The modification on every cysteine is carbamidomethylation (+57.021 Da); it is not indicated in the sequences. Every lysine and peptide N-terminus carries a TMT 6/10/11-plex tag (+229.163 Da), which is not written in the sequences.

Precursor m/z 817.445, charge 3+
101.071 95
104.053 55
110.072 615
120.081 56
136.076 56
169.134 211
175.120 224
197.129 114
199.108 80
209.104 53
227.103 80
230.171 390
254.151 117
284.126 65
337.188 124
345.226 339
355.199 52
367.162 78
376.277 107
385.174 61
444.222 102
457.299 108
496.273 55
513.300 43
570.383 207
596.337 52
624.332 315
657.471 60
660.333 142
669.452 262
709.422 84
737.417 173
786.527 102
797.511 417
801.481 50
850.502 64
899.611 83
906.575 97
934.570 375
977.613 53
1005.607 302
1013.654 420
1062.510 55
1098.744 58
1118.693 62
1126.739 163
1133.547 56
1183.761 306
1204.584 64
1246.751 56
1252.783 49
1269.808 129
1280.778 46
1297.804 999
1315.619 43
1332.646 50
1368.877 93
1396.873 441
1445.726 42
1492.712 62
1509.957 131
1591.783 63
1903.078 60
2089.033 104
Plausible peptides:
- VQLVQHAIQAASSIDAEDGLR 99%
Mods: only the fixed ones
Formula: C102[13C]4H177N30[15N]O35
Protein match: ER degradation-enhancing alpha-mannosidase-like protein 3 (EDEM3, Q9BZQ6)
Taxon: Homo sapiens
Measured neutral mass: 2449.313 Da
Order not fixed by the main ion series: V1-Q2, S12-D15, A16-D18, G19-L20
Annotated peaks:
imm Q: 101.071
imm H: 110.072
y1: 175.120
tag ion: 230.171
y3: 345.226
b2: 457.299
b3: 570.383
y6: 660.333
b4: 669.452
b5: 797.511
a6: 906.575
b6: 934.570
a7: 977.613
b7: 1005.607
y10: 1062.510
b8: 1118.693
y11: 1133.547
y12: 1204.584
b9: 1246.751
y13-NH3: 1315.619
y13: 1332.646
y14: 1445.726

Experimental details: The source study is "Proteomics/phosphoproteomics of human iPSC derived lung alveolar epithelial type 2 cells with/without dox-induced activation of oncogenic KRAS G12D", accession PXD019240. The biological source of the sample is Homo sapiens. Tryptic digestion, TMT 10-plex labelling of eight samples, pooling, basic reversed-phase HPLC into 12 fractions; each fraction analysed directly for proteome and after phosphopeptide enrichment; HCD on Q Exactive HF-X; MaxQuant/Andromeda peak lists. Conditions of this sample: strain: iPSC line with NKX2-1 GFP and SFTPC tdTomato reporters; material: iPSC-derived alveolar epithelial type 2 cells; genotype: doxycycline-inducible KRAS G12D in AAVS1; extract: whole proteome; tmt mix: doxycycline vs vehicle. For digestion, trypsin was used. The instrument in this experiment was Q Exactive HF-X. These are deconvoluted peaks, so an ion of higher charge, the precursor included, can appear at its 1+ m/z.